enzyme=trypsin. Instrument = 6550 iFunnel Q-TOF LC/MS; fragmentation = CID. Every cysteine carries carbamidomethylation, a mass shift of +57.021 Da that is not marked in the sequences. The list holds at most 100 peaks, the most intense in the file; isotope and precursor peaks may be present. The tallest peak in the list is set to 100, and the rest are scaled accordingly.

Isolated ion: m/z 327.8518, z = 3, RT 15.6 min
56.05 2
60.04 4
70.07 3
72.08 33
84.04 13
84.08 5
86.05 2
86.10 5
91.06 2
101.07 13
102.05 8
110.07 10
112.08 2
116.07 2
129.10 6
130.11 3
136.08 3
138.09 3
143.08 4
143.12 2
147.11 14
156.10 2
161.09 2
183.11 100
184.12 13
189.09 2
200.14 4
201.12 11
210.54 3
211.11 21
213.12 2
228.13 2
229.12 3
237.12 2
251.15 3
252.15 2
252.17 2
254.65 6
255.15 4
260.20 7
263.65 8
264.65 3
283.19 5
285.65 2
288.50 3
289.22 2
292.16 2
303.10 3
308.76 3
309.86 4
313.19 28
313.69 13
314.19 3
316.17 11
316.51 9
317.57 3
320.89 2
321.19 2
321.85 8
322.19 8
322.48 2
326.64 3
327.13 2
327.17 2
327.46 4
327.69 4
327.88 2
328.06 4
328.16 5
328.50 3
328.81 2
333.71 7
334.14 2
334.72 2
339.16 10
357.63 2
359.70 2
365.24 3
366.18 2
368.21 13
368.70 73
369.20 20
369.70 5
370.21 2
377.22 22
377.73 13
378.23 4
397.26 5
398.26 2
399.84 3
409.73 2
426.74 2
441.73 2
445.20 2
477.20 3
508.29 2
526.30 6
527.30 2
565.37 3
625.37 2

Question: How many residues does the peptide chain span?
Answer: Residues: 8.

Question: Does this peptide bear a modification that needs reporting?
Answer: Negative.

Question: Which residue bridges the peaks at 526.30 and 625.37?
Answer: With a residue mass of 99.07, valine (V) matches the gap of 99.07.

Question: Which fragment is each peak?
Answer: 147.11 y(1) +K, 260.20 y(2) +I, 397.26 y(3) +H, 526.30 y(4) +E, 263.65 y(4)^2+, 625.37 y(5) +V, 313.19 y(5)^2+, 229.12 b(2) +EV, 129.10 y(1)-18, 508.29 y(4)-18, 254.65 y(4)-18^2+, 368.21 y(6)-18^2+, 368.70 y(6)-17^2+, 211.11 b(2)-18, 339.16 b(3)-18, 102.05 a(1), 201.12 a(2), 321.85 parent-18^3+, 200.14 internal VQ-28, 228.13 internal VQ, 366.18 internal VEH, 72.08 Imm-V, 84.04 Imm-E-18, 84.08 Imm-K-17, 86.10 Imm-L/I, 101.07 Imm-Q, 110.07 Imm-H, 255.15 y(4)-18^2+ isotope, 313.69 y(5)^2+ isotope, 314.19 y(5)^2+ 2nd isotope, 322.19 parent-18^3+ isotope, 369.20 y(6)-17^2+ isotope, 369.70 y(6)-17^2+ 2nd isotope, 398.26 y(3) isotope

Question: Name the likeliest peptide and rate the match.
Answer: EVQVEHIK (0.99)

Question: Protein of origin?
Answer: Carboxymethylenebutenolidase homolog (CMBL, Q96DG6), residues 24 to 31.

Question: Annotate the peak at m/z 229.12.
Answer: At m/z 229.12 the ion is b(2), which denotes the first 2 residues (EV), charge 1+.

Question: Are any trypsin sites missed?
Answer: None present.